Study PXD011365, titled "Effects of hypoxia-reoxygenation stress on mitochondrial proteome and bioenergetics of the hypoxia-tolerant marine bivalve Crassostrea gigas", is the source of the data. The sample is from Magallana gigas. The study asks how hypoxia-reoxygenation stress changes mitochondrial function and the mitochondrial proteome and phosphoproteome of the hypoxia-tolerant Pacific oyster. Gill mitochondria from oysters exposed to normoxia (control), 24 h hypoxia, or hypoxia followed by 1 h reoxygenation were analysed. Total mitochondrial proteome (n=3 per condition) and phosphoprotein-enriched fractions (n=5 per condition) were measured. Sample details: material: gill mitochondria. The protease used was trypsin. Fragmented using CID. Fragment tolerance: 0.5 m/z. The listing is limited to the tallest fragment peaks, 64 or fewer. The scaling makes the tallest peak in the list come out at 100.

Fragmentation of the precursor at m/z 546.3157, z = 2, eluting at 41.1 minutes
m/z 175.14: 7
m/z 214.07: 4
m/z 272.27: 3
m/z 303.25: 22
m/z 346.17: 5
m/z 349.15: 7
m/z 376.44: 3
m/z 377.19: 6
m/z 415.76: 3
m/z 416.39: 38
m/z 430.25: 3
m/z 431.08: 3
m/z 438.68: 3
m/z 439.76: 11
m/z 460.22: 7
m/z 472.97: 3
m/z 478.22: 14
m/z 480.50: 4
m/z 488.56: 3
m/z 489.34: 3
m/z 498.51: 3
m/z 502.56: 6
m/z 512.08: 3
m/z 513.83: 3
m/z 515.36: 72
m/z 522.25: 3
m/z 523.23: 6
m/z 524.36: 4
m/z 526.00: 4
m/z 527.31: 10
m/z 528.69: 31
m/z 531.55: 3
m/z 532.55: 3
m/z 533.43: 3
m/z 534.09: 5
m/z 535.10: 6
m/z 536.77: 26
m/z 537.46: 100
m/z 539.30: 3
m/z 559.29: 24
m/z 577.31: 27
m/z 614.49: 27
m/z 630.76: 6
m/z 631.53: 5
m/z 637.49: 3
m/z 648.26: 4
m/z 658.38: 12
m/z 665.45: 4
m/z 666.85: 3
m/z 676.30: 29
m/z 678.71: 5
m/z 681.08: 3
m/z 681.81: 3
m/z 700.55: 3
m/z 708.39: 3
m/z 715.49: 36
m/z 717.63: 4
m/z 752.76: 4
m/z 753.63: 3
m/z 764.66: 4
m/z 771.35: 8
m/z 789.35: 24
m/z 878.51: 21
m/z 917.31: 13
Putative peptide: GGVYTVVIQR [0.99]
Modifications: none | Molecular formula: C49H82N14O14 | Theoretical neutral mass: 1090.6135 Da | Share of listed intensity explained: 68% | Bonds covered: 7 of 9
Fragment matches: [(537.46, "p-18^2+"), (515.36, "y4"), (416.39, "y3"), (715.49, "y6"), (676.30, "b7"), (577.31, "b6"), (614.49, "y5"), (789.35, "b8"), (559.29, "b6-18"), (303.25, "y2"), (878.51, "y7"), (478.22, "b5"), (658.38, "b7-18"), (439.76, "y7^2+"), (460.22, "b5-18"), (175.14, "y1"), (349.15, "a4"), (377.19, "b4"), (214.07, "b3")]